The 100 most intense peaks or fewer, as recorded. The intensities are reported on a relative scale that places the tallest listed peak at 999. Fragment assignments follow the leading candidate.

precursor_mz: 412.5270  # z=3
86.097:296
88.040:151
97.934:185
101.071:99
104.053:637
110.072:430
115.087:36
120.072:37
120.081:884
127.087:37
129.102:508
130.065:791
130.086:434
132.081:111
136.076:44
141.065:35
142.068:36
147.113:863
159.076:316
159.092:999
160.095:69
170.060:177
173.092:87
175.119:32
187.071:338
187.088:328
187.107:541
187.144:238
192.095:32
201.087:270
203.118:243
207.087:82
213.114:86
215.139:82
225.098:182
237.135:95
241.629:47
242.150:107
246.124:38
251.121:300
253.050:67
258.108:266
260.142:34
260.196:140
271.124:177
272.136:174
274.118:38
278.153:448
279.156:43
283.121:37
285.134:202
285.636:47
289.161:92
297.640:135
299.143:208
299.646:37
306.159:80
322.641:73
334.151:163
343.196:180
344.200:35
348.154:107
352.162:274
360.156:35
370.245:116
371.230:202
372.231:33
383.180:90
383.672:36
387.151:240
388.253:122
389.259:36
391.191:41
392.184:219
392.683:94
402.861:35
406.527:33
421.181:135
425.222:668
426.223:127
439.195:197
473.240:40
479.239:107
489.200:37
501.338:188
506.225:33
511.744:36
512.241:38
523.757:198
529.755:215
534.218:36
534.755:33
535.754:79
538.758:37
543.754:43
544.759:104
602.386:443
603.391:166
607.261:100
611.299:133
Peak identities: a1 (88.040); M immonium (104.053); H immonium (110.072); F immonium (120.081); y1-H2O (129.102); y1-NH3 (130.086); y1 (147.113); W immonium (159.092); W immonium iso1 (160.095); a2 (187.107); int HS-H2O (207.087); y3 2+ (213.114); int HS (225.098); int VH (237.135); int SW-CO (246.124); y2-H2O (260.142); int SW (274.118); y2 (278.153); y2 iso1 (279.156); y4-NH3 2+ (297.640); y4 2+ (306.159); b3-H2O (334.151); b3 (352.162); precursor-H2O 3+ (406.527); b4-H2O (421.181); y3 (425.222); y3 iso1 (426.223); b4 (439.195); b5-H2O (607.261); y4 (611.299)
Suggested sequence: DVHSWWFMK (prob. 0.99)
PTMs: none
Elemental formula: C60H78N14O13S
Calculated monoisotopic mass: 1234.5593 Da
Intensity explained: 48%
Bond coverage: 6 of 8
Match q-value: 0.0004
Taxon: Nematostella vectensis
Order not fixed by the main ion series: D1-H3

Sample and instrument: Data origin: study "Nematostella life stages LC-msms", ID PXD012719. In terms of species, the sample is from Nematostella vectensis. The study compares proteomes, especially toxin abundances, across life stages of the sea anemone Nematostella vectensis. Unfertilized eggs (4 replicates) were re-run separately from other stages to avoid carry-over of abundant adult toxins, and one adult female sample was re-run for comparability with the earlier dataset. The proteins underwent trypsin digestion. Mass spectrometer Q Exactive, fragmentation HCD.